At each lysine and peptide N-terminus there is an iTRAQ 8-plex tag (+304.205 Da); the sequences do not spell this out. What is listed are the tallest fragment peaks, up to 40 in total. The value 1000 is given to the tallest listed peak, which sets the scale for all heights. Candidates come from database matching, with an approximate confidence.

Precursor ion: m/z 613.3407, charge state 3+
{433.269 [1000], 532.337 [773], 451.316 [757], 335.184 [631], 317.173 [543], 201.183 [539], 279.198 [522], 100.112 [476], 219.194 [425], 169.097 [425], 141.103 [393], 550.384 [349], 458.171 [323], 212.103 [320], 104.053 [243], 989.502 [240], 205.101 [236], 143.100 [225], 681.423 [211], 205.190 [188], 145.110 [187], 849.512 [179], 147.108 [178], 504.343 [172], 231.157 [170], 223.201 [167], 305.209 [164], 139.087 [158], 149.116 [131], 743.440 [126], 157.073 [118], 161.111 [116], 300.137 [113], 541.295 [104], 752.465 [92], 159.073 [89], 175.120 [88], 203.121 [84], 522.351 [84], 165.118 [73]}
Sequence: QVPNMDPAMVK, firm
Modified residues: only the fixed ones; Elemental formula: C66[13C]14H136N20[15N]2O22S2; Monoisotopic mass: 1837.0051 Da; Precursor error: -2.6 ppm; Intensity explained: 40%; Bond coverage: 7 of 10; Species: Acanthochromis polyacanthus
Peak assignments: 433.269 = b1 | 532.337 = b2 | 451.316 = y1 | 550.384 = y2 | 458.171 = internal-PNMD | 104.053 = imm. M | 989.502 = b6 | 681.423 = y3 | 849.512 = y5 | 504.343 = a2 | 305.209 = intact tag | 300.137 = internal-PAM | 752.465 = y4

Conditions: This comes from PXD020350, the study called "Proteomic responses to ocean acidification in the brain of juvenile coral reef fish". The material is from Acanthochromis polyacanthus. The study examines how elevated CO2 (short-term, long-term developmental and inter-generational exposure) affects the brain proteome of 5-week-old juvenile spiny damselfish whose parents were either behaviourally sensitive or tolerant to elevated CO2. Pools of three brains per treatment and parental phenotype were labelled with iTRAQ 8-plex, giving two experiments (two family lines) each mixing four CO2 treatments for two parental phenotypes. Conditions of this sample: material: whole brain; time: juvenile, 5 weeks old; extract: protein, tryptic peptides, SCX fractionated; mixed channels: control and elevated CO2 (short-term, long-term, inter-generational) for sensitive and tolerant parental phenotypes. The peptides result from digestion with trypsin. These spectra were measured on Q Exactive HF.